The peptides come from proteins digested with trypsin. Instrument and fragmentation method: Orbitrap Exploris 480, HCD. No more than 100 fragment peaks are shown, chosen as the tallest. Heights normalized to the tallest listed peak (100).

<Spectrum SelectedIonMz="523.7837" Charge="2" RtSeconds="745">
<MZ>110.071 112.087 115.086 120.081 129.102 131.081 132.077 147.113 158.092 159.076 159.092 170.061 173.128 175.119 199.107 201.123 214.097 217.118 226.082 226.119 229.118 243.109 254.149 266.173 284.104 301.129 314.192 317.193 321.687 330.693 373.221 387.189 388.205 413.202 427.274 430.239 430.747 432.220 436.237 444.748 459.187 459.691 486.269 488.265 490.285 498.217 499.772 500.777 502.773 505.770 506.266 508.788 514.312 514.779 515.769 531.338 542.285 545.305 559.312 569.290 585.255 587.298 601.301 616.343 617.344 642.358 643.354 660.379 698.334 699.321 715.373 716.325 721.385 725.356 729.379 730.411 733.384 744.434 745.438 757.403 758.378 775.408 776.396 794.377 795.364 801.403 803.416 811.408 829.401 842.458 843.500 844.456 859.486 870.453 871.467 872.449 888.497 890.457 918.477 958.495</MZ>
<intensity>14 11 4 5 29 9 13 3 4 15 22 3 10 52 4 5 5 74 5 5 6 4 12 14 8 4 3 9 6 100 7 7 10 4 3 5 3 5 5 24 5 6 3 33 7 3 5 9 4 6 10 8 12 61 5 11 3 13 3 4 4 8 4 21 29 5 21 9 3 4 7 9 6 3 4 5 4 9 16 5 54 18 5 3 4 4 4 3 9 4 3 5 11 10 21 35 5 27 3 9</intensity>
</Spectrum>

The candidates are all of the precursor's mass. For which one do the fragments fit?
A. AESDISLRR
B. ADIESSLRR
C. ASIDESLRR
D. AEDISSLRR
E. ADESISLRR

ASIDESLRR, choice C. Totals of matched b and y ions: 5 for A, 6 for B, 13 for C, 5 for D and 6 for E.

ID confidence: confident, 99%
Peaks accounted for: y(1)+ (175.119) | y(4)+ (531.338) | y(4)++ (266.173) | y(5)+ (660.379) | y(5)++ (330.693) | y(6)+ (775.408) | y(6)++ (388.205) | y(7)+ (888.497) | y(7)++ (444.748) | y(8)++ (488.265) | b(2)+ (159.076) | b(4)+ (387.189) | b(8)+ (872.449) | y(1)-NH3+ (158.092) | y(2)-NH3+ (314.192) | y(3)-NH3+ (427.274) | y(4)-NH3+ (514.312) | y(5)-NH3+ (643.354) | y(5)-H2O++ (321.687) | y(6)-H2O+ (757.403) | y(6)-NH3+ (758.378) | y(7)-NH3+ (871.467) | y(7)-NH3++ (436.237) | y(8)-NH3+ (958.495) | b(3)-H2O+ (254.149) | b(5)-H2O+ (498.217) | b(6)-H2O+ (585.255) | b(7)-H2O+ (698.334) | a(2)+ (131.081) | a(8)+ (844.456) | prec-H2O++ (514.779) | int. SI-CO (173.128) | int. SI (201.123) | int. ID (229.118) | int. ESLR (486.269) | Imm-R-NH3 (112.087)
Apparently also in the isolation window: WNKALDAAR [z=2] - b(2)+ (301.129) | y(3)+ (317.193) | y(4)+ (432.220) | y(5)+ (545.305) | y(6)+ (616.343) | y(7)+ (744.434) | b(8)+ (870.453)